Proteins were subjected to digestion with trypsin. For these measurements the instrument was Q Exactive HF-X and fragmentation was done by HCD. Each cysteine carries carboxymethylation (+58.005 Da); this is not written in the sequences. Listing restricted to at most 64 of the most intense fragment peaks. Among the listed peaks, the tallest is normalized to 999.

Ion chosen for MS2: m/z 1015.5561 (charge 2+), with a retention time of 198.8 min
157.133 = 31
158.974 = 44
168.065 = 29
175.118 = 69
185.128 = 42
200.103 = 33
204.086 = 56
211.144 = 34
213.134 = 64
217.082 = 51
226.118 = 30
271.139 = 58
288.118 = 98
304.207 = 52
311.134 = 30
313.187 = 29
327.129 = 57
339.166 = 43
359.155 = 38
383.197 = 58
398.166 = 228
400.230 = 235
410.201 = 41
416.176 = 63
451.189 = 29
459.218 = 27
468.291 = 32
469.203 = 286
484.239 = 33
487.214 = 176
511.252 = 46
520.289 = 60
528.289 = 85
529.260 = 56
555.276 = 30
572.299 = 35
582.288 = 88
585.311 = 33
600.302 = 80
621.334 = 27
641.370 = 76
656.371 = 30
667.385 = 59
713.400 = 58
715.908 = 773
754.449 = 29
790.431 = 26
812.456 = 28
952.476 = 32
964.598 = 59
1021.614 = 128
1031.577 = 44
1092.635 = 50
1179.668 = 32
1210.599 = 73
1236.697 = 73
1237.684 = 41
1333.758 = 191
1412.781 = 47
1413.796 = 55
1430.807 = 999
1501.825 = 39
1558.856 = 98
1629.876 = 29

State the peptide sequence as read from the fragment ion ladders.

Taking the precursor at m/z 1015.5561 with its charge of 2+, we get a neutral mass of 2029.098 Da.

y series, reading in from the C-terminus, initial value water plus a proton (19.018):
y1 175.118: +156.100 = R
y3 400.230: +225.112 = possibly P + Q (order not shown)
y4 528.289: +128.059 = Q
y5 641.370: +113.081 = L/I
y6 754.449: +113.079 = L/I
y8 964.598: +210.149 = possibly L/I + P (order not shown)
y9 1021.614: +57.016 = G
y10 1092.635: +71.021 = A
y11 1179.668: +87.033 = S
y12 1236.697: +57.029 = G
y13 1333.758: +97.061 = P
y14 1430.807: +97.049 = P
y15 1501.825: +71.018 = A
y16 1558.856: +57.031 = G
y17 1629.876: +71.020 = A
Subtract the last y ion from the whole peptide (MH+): 400.23 = a gap that this step does not resolve

Beginning at a proton (1.007), read the b ions from the N-terminus:
b2 185.128: +184.121 = possibly A + L/I (order not shown)
b 529.260: +344.132 = a gap that this step does not resolve
b 600.302: +71.042 = A

Given the precursor mass, the b ion at 185.128 and the y ion at 1629.876 break bonds that are 216.11 apart: a gap that this step does not resolve

So far the sequence reads [184.121][216.11]AGAPPGSAG[210.149]LLQ[225.112]R, with masses in place of the unread parts. L stands for leucine or isoleucine, which have the same mass.

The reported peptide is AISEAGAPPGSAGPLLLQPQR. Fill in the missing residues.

The gap of 184.121 is AI, calculated 184.121.
The gap of 216.11 is SE, calculated 216.075.
The gap of 210.149 is PL, calculated 210.137.
The gap of 225.112 is PQ, calculated 225.111.
Calculated mass 2029.096 Da; observed 2029.098 Da.

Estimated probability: 99%
Peak annotations: 157.133: a2, 175.118: y1, 185.128: b2, 200.103: int. AGA, 211.144: int. PL, 217.082: int. SE, 226.118: int. QP, 288.118: int. SEA, 339.166: int. PPGS, 383.197: b4-H2O, 400.230: y3, 410.201: int. PPGSA, 511.252: b6-H2O, 528.289: y4, 529.260: b6, 572.299: a7, 582.288: b7-H2O, 600.302: b7, 641.370: y5, 667.385: y13++, 715.908: y14++, 754.449: y6, 964.598: y8, 1021.614: y9, 1092.635: y10, 1179.668: y11, 1236.697: y12, 1333.758: y13, 1412.781: y14-H2O, 1413.796: y14-NH3, 1430.807: y14, 1501.825: y15, 1558.856: y16, 1629.876: y17